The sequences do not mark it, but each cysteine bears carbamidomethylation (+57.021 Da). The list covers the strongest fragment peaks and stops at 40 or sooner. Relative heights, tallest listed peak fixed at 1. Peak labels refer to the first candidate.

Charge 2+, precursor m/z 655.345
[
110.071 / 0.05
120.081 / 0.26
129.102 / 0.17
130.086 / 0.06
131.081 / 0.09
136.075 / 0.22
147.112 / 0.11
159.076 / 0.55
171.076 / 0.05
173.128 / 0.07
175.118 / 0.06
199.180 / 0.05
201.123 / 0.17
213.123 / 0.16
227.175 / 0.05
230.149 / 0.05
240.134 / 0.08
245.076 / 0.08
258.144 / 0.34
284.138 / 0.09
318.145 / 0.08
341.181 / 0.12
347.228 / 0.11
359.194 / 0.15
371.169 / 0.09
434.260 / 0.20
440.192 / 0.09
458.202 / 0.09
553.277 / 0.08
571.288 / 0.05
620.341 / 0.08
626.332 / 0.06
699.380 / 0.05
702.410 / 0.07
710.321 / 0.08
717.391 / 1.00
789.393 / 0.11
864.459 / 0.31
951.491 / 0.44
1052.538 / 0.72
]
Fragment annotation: 147.112 [y1], 347.228 [y3], 434.260 [y4], 620.341 [y5], 717.391 [y6], 864.459 [y7], 951.491 [y8], 1052.538 [y9], 159.076 [b2], 258.144 [b3], 359.194 [b4], 129.102 [y1-18], 130.086 [y1-17], 699.380 [y6-18], 240.134 [b3-18], 341.181 [b4-18], 131.081 [a2], 230.149 [a3], 173.128 [internal VT-28], 201.123 [internal VT], 284.138 [internal PW], 371.169 [internal PWS], 458.202 [internal PWSS], 571.288 [internal PWSSI], 120.081 [Imm-F]
Proposed peptides:
1. TGVTSFPWSSIK | 0.99
Elemental formula: C61H92N14O18; Matched intensity: 81%; Cleavages seen: 9 of 11; Protein: Ciliogenesis-associated TTC17-interacting protein (CATIP, Q7Z7H3); Position in protein: 158-169; Species: Homo sapiens; Observed mass: 1308.675 Da

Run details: Source species: Homo sapiens. Recorded for this sample: material: ejaculated spermatozoa. The proteins were cleaved with trypsin. Fragmentation = HCD.